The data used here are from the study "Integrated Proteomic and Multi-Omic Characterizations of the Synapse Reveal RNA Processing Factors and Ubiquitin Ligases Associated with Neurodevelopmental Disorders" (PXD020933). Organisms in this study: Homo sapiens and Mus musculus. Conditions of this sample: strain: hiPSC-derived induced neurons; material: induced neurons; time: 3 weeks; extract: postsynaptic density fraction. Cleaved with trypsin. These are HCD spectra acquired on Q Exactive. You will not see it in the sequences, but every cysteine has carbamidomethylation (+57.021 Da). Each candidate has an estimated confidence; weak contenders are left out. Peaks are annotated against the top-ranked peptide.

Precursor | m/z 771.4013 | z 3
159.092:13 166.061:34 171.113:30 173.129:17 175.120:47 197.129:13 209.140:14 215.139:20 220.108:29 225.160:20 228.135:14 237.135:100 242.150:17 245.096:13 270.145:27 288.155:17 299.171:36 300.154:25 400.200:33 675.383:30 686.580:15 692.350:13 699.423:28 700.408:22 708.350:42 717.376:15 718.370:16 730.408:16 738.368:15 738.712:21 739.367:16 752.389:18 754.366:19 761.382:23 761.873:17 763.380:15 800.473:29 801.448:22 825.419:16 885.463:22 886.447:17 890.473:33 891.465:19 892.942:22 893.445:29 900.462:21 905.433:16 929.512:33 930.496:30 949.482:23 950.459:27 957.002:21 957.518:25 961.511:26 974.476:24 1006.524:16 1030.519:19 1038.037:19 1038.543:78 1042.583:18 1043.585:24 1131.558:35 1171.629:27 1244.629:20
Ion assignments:
175.12	y1 +R
800.47	y7
929.51	y8 +E
1042.58	y9 +I
1171.63	y10 +E
900.46	y15²⁺
957.00	y16²⁺ +L
1038.54	y17²⁺ +Y
237.14	b2 +VH
400.20	b3 +Y
692.35	b11²⁺
891.47	y15-H2O²⁺
209.14	a2
Call: VHYLEQQN[Deamidated]KEIEAEIQALR
Posterior probability: 45%
Alternatives: VHYLEQQ[Deamidated]NKEIEAEIQALR (20%); VHYLEQ[Deamidated]QNKEIEAEIQALR (15%); VHYLEQQNKEIEAEIQ[Deamidated]ALR (10%)
Localization is not certain.